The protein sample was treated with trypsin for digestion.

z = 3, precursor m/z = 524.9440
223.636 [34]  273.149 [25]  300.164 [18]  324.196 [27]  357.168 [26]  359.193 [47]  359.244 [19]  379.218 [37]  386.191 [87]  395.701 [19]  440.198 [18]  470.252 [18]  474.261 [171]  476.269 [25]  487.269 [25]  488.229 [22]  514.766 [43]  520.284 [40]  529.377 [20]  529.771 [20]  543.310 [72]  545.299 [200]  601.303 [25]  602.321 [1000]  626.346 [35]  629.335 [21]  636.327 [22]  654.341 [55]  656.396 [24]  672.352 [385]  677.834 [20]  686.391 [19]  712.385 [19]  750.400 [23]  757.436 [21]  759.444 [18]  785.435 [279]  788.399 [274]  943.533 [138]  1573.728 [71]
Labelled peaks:
474.261	y4+
545.299	y5+ +A
602.321	y6+ +G
788.399	y7+ +W
359.193	b3+ +TKE
543.310	b5+ +LA
672.352	b6+ +E
785.435	b7+ +L
514.766	b9++ +WG
386.191	y7-NH3++
654.341	b6-H2O+
757.436	a7+
Call: TKELAELWGADAIR
Est. probability: 99%
Theoretical neutral mass: 1571.8308 Da
Share of listed intensity explained: 76%
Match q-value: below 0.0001
Neutral mass: 1571.810 Da